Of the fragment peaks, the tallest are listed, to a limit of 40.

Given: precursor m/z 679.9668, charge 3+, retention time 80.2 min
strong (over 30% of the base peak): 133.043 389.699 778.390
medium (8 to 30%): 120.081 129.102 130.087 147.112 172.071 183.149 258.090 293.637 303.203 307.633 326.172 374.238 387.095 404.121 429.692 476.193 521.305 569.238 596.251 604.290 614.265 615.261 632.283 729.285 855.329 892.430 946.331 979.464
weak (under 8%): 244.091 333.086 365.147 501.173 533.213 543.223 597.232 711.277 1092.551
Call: QDC(+57.02)PIDGC(+57.02)LSNPC(+57.02)FAGVK - 99%
Chemical formula: C84H132N24O29S3 | Monoisotopic mass: 2036.8754 Da | Precursor error: +1.5 ppm | Explained intensity: 83% | Backbone bonds with an ion: 13 of 17 | Taxon: Homo sapiens | Order not shown by the fragments: Q1-D2, G7-C8, P12-C13, G16-V17
Explained peaks:
ion	m/z
immonium F	120.081
y(1)-H2O	129.102
y(1)-NH3	130.087
immonium C(cam)	133.043
y(1)	147.112
b(2)	244.091
internal C(+57.02)P	258.090
y(3)	303.203
internal PID	326.172
internal DGC(+57.02)	333.086
y(4)	374.238
b(3)-NH3	387.095
y(7)(2+)	389.699
b(3)	404.121
internal PC(+57.02)FA	476.193
b(4)	501.173
y(5)	521.305
internal PC(+57.02)FAG	533.213
internal PIDGC(+57.02)	543.223
b(5)-H2O	596.251
b(5)-NH3	597.232
b(5)	614.265
internal PC(+57.02)FAGV	632.283
b(6)-H2O	711.277
b(6)	729.285
y(7)	778.390
y(8)	892.430
b(8)	946.331
y(9)	979.464
y(10)	1092.551

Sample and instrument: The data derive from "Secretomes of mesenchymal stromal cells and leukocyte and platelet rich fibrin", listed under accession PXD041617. The material is from Homo sapiens. The study compares the secreted proteome of human bone marrow mesenchymal stromal cells with that of leukocyte- and platelet-rich fibrin, an established growth-factor therapy, in the context of wound healing and regeneration. Conditioned media from three donors per group were analysed by label-free quantitative proteomics, with an additional pooled sample per group. Sample conditions: material: L-PRF conditioned medium; extract: conditioned medium, 3 kDa ultrafiltration. Protein digestion was performed with trypsin. Measured on LTQ Orbitrap Elite (HCD).